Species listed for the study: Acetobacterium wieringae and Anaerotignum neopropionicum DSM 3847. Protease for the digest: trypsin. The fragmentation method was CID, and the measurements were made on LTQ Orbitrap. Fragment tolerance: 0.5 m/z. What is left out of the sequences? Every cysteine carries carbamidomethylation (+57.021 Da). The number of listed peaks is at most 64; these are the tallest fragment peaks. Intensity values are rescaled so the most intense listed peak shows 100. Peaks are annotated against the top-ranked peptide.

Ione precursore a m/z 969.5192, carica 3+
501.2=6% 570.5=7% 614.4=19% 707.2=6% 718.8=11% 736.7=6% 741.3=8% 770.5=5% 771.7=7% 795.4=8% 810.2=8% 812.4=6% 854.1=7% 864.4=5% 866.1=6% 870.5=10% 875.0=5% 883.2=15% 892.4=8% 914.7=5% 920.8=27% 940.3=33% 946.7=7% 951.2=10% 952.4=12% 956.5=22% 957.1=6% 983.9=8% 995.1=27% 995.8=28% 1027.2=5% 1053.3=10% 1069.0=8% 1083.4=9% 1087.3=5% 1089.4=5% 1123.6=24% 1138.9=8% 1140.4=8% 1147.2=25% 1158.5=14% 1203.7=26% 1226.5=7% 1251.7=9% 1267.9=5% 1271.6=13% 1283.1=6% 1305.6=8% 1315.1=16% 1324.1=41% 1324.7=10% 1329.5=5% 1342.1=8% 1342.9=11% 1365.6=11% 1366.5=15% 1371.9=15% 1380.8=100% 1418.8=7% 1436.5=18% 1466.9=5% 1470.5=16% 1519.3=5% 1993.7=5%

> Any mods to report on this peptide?
No, nothing to report.

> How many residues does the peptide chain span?
27 residues.

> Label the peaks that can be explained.
b26^2 at 1380.8 | b25^2 at 1324.1 | b9 at 940.3 | y9 or b19-18^2 at 995.8 | b23^2 at 1203.7 | b22^2 at 1147.2 | y10 at 1123.6 | b18^2 at 956.5 | y5 at 614.4 | y13 at 1436.5 | b25-18^2 at 1315.1 | b14 at 1470.5 | b26-18^2 at 1371.9 | b11 at 1158.5 | b12 at 1271.6 | b13 at 1342.9 | y12 at 1365.6 | y11 at 1251.7 | b7 at 741.3 | b8-17 at 795.4 | b11-18 at 1140.4 | b17^2 at 892.4 | b20^2 at 1069.0 | y16-18^2 at 866.1 | y4 at 501.2 | b8 at 812.4 | b24^2 at 1267.9 | y7 at 770.5

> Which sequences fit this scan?
* NNILSQAAQSMLAQANQQPQGVLQLLQ (0.90)

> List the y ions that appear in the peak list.
y4, y5, y7, y10, y11, y12 and y13.

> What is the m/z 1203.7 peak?
Ion: b23^2. m/z: 1203.7. Corresponds to the first 23 residues (NNILSQAAQSMLAQANQQPQGVL), charge 2+.

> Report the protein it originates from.
Flagellin (FXB42_08730, A0A5D0WNR5, Acetobacterium wieringae), residues 333 to 359 (other genes whose proteins hold it: 1).

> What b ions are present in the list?
b7, b8, b9, b11, b12, b13, b14, b17, b18, b20, b22, b23, b24, b25 and b26.